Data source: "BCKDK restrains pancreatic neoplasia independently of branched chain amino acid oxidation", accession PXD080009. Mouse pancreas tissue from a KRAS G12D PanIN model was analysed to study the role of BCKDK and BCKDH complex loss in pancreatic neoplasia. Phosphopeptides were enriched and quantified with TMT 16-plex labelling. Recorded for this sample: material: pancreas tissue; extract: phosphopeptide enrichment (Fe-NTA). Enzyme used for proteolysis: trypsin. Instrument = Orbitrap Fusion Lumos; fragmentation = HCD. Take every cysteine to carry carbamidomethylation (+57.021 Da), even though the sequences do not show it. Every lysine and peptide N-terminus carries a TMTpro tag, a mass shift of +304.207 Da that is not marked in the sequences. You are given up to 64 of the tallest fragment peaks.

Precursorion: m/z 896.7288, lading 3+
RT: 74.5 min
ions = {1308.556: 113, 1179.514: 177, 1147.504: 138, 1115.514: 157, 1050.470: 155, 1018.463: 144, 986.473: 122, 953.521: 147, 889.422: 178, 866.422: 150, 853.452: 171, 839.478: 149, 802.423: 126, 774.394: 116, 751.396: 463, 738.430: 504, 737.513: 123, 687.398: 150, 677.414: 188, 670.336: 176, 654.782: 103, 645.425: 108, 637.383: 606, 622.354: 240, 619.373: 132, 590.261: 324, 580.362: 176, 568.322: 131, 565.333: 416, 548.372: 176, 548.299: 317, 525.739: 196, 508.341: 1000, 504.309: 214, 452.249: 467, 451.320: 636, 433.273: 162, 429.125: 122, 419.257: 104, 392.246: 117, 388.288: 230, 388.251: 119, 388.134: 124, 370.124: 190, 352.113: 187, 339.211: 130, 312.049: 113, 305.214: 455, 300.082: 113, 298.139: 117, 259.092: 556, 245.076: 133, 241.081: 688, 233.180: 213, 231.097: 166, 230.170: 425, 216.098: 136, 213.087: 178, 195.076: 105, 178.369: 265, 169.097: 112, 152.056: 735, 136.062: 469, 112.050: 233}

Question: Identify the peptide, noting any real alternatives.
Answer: M[Oxidation]LGEDS[Phospho]DEEEEANTTEGK [0.99]

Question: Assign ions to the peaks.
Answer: {"intact tag": 305.214, "int(EEE-H2O)": 370.124, "int(EEE)": 388.134, "y1": 451.320, "b1": 452.249, "y2": 508.341, "b2": 565.333, "y3-H2O": 619.373, "b3": 622.354, "y3": 637.383, "b4-CH4SO": 687.398, "y4": 738.430, "b4": 751.396, "b5-CH4SO": 802.423, "y5": 839.478, "b5": 866.422, "y6": 953.521, "b7-H3PO4": 1050.470, "b8-H3PO4": 1179.514, "b9-H3PO4": 1308.556}

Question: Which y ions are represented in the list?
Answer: y1, y2, y3, y4, y5 and y6.

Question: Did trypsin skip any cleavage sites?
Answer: No site was missed.

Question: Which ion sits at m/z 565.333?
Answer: The peak at m/z 565.333 is b2: the first 2 residues (ML), charge 1+.